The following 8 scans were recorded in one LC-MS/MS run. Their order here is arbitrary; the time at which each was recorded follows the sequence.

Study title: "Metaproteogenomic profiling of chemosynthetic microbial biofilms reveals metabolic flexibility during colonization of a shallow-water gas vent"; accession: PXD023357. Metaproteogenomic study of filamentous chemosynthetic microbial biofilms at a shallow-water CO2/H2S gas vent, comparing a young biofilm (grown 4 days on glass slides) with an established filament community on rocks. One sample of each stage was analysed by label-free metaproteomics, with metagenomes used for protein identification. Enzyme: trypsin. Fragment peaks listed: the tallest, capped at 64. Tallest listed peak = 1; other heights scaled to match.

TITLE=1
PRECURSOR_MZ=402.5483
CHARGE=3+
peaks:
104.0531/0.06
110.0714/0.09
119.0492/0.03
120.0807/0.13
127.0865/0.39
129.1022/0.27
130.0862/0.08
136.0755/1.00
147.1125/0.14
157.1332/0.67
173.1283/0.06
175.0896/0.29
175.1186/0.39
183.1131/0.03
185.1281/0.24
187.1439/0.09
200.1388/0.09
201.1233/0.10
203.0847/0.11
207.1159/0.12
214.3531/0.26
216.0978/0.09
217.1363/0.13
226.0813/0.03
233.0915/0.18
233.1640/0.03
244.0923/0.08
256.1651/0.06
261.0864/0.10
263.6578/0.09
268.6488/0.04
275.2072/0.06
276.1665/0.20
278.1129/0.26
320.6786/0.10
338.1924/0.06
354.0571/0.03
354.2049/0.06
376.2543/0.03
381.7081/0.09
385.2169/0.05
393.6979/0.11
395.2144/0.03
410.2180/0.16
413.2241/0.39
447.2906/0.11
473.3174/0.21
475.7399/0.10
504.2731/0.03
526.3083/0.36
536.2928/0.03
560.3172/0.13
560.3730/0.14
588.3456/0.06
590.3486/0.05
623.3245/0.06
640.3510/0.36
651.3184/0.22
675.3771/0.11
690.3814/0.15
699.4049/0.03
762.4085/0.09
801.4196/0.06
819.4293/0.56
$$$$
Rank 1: AIAMGSSDGLKR (very strong, 99%)
Assigned peaks: a2 (157.1332), y8 (819.4293), y1 (175.1186), b2 (185.1281), y4 (473.3174), y8++ (410.2180), y6 (675.3771), y9++ (475.7399), y7++ (381.7081), y3-NH3++ (200.1388), y7 (762.4085), b3 (256.1651), y6++ (338.1924), y5 (588.3456), imm(M) (104.0531), y8-H2O (801.4196)
RT: 46.5 min

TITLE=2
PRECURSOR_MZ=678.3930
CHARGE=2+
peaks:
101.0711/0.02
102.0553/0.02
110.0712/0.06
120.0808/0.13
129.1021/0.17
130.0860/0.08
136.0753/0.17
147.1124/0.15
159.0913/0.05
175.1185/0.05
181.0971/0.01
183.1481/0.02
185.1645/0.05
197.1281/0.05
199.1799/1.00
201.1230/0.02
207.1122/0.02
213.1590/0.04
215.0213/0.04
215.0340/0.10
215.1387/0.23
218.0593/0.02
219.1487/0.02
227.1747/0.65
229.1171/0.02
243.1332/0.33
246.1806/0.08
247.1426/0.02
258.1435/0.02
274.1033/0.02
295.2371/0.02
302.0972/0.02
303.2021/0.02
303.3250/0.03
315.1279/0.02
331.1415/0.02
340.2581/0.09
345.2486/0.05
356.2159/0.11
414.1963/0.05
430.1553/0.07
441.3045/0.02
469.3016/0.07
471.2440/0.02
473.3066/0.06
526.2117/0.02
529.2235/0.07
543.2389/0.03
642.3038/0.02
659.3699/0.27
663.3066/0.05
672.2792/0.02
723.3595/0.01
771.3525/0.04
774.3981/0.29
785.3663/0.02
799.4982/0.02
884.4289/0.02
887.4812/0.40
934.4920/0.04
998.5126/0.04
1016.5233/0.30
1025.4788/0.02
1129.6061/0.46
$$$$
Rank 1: LILELDGEQVVK (very strong, 99%)
Assigned peaks: a2 (199.1799), b2 (227.1747), y10 (1129.6061), y8 (887.4812), LE internal (243.1332), y9 (1016.5233), y7 (774.3981), y6 (659.3699), LE-CO internal (215.1387), y1-H2O (129.1021), y1 (147.1124), ILE internal (356.2159), b3 (340.2581), y1-NH3 (130.0860), y2 (246.1806), b4 (469.3016), DGEQ internal (430.1553), y4 (473.3066), GEQV internal (414.1963), y3 (345.2486), y9-H2O (998.5126), GEQ internal (315.1279), a4 (441.3045), LD internal (229.1171), LD-CO internal (201.1230), DGE internal (302.0972), imm(Q) (101.0711), LELD internal (471.2440), imm(E) (102.0553)
RT: 124.0 min

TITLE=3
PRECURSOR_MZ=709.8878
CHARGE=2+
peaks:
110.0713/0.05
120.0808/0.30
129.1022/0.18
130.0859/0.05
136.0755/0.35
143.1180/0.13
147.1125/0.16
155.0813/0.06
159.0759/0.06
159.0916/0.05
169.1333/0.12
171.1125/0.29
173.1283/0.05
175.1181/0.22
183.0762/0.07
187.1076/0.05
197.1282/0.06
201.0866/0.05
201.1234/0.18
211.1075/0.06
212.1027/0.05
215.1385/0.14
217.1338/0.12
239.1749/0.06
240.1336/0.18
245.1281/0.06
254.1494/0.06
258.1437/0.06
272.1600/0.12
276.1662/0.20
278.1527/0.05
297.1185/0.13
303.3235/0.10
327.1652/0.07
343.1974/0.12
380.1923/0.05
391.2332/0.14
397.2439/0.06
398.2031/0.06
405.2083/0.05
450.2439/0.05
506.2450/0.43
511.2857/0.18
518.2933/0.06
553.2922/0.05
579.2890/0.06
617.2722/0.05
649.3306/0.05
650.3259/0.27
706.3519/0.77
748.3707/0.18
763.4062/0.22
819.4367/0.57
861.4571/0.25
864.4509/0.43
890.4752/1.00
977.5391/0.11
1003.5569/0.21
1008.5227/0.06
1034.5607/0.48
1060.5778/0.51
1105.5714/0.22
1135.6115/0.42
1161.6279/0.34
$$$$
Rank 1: ASVTGIALGMIETR (very strong, 99%)
Assigned peaks: y8 (890.4752), y6 (706.3519), y7 (819.4367), y10 (1060.5778), y11 (1161.6279), y1 (175.1181), y9 (1003.5569), y2 (276.1662), b3-H2O (240.1336), b6-H2O (511.2857), TGIA internal (343.1974), TGI internal (272.1600), TGI-H2O internal (254.1494), b3 (258.1437), b2 (159.0759), y4 (518.2933), b5-H2O (398.2031), y3 (405.2083), y5 (649.3306)
RT: 134.0 min

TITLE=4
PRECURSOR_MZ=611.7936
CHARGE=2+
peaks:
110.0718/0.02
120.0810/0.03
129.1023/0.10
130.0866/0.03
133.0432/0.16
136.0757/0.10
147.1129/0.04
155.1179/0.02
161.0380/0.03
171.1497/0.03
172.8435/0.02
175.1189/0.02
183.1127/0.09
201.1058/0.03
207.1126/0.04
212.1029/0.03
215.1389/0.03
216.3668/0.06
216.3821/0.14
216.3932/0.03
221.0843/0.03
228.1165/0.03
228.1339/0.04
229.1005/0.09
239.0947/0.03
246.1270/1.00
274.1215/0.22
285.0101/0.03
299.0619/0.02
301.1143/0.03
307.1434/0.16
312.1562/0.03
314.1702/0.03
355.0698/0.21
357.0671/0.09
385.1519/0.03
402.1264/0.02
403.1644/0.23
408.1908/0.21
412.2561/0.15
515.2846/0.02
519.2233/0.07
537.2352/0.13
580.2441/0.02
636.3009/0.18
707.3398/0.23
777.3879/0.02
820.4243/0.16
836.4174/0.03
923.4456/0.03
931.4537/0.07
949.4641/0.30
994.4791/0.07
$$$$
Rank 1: C[Carbamidomethyl]IEIAVETC[Carbamidomethyl]K (very strong, 99%)
Assigned peaks: a2 (246.1270), y8 (949.4641), y6 (707.3398), b3 (403.1644), b2 (274.1215), y3 (408.1908), y5 (636.3009), a1 (133.0432), y2 (307.1434), y7 (820.4243), y4 (537.2352), y1-H2O (129.1023), y8-H2O (931.4537), y4-H2O (519.2233), y1 (147.1129), EIA internal (314.1702), y1-NH3 (130.0866), b3-H2O (385.1519)
RT: 73.3 min

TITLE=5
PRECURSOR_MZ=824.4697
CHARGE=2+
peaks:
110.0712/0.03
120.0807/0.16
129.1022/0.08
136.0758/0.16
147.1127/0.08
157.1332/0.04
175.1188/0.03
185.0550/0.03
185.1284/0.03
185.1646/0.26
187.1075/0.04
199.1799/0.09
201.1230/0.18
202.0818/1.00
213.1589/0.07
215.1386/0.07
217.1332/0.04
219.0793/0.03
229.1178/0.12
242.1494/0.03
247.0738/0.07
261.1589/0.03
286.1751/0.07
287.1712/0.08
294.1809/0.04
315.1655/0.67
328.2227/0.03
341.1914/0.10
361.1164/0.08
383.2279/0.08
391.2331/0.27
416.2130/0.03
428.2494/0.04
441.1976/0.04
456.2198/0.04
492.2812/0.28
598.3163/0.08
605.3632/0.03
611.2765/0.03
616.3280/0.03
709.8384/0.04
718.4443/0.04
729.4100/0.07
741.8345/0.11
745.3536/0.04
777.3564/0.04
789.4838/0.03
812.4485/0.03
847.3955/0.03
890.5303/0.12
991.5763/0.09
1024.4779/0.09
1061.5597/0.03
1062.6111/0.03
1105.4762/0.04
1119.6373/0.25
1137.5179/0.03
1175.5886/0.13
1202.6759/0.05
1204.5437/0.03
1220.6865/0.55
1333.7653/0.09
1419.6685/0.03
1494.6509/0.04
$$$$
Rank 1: SNLITGATTALITPFK (very strong, 99%)
Assigned peaks: b2 (202.0818), b3 (315.1655), y12 (1220.6865), y4 (492.2812), y3 (391.2331), y11 (1119.6373), imm(F) (120.0807), y8 (890.5303), y9 (991.5763), y13 (1333.7653), y1 (147.1127), y1-H2O (129.1022), a3 (287.1712), TAL internal (286.1751), IT internal (215.1386), y12-H2O (1202.6759), AL-CO internal (157.1332), b4 (428.2494), y6 (718.4443), y2 (294.1809), y10 (1062.6111), b2-NH3 (185.0550), LIT internal (328.2227), y5 (605.3632), AL internal (185.1284), y7 (789.4838)
RT: 140.7 min

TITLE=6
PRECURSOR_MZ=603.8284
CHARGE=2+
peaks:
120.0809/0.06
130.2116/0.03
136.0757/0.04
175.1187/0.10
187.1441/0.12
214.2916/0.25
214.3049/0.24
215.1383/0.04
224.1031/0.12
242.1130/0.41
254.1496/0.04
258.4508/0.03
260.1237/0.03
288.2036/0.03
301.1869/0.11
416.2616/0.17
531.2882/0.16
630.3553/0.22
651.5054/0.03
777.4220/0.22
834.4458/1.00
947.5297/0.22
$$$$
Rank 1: ASTLGFVDQLR (very strong, 99%)
Assigned peaks: y7 (834.4458), b3-H2O (242.1130), y8 (947.5297), y6 (777.4220), y5 (630.3553), y3 (416.2616), y4 (531.2882), TL-CO internal (187.1441), y1 (175.1187), imm(F) (120.0809), TL internal (215.1383), b3 (260.1237), y2 (288.2036)
RT: 116.4 min

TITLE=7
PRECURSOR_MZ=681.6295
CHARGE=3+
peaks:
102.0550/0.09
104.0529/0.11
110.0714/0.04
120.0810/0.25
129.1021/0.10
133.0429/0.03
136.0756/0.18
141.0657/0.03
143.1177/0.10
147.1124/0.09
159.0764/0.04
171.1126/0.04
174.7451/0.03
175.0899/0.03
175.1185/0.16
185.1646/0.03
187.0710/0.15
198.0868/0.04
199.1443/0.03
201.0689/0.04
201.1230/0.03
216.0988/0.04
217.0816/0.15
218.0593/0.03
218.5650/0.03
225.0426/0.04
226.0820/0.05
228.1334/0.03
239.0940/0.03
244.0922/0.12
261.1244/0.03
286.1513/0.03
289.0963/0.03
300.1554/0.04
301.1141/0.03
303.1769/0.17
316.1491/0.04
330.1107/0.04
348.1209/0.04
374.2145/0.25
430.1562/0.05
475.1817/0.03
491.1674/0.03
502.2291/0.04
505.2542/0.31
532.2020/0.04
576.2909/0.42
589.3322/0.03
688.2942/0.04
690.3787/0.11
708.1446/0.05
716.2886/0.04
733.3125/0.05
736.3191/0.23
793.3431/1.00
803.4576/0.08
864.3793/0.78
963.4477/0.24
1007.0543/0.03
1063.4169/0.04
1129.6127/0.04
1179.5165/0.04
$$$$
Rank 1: GENEFGVMSEVAGC[Carbamidomethyl]AMAGAR (very strong, 99%)
Assigned peaks: y8 (793.3431), y9 (864.3793), y6 (576.2909), y5 (505.2542), imm(F) (120.0810), y4 (374.2145), y10 (963.4477), y7 (736.3191), y3 (303.1769), y1 (175.1185), b2 (187.0710), SE internal (217.0816), EN internal (244.0922), imm(M) (104.0529), VA-CO internal (143.1177), imm(E) (102.0550), b4 (430.1562), EN-H2O internal (226.0820), b7 (733.3125), b7-NH3 (716.2886), MSE internal (348.1209), MSE-H2O internal (330.1107), SEV internal (316.1491), VA internal (171.1126), a2 (159.0764), EVA internal (300.1554), EN-CO internal (216.0988), b3 (301.1141), imm(C(cam)) (133.0429), VAG internal (228.1334), GC[Carbamidomethyl] internal (218.0593), y3-NH3 (286.1513), AGC[Carbamidomethyl] internal (289.0963)
RT: 132.8 min

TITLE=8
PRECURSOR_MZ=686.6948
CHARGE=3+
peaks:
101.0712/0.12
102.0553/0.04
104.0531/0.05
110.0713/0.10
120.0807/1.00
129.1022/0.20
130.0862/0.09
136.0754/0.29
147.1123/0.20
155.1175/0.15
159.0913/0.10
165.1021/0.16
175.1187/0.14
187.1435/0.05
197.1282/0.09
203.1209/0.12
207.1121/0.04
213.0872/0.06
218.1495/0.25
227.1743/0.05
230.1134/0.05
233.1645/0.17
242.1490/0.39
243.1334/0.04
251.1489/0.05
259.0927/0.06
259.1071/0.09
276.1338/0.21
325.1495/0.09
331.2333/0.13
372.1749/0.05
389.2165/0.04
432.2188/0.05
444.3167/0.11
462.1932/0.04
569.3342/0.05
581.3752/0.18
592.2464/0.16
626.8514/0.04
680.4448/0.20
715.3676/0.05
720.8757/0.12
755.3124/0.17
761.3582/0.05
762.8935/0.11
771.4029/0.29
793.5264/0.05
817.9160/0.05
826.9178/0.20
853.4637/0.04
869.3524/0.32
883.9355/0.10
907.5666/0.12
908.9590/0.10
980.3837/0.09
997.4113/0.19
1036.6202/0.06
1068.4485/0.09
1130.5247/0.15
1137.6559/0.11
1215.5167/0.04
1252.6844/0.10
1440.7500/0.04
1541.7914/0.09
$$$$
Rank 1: GAIFQTGMDTENIVHLIAK (very strong, 99%)
Assigned peaks: imm(F) (120.0807), b3 (242.1490), y14++ (771.4029), y2 (218.1495), FQ internal (276.1338), y6 (680.4448), y1-H2O (129.1022), y15-NH3++ (826.9178), y1 (147.1123), y5 (581.3752), y3 (331.2333), y8 (907.5666), y13++ (720.8757), a2 (101.0712), y4 (444.3167), y10 (1137.6559), y14-NH3++ (762.8935), y11 (1252.6844), y16++ (908.9590), imm(H) (110.0713), y14 (1541.7914), y1-NH3 (130.0862), y9 (1036.6202), y7 (793.5264), imm(M) (104.0531), LI internal (227.1743), HL internal (251.1489), QT internal (230.1134), y10++ (569.3342), imm(E) (102.0553), b4 (389.2165), y13 (1440.7500), y11++ (626.8514)
RT: 137.8 min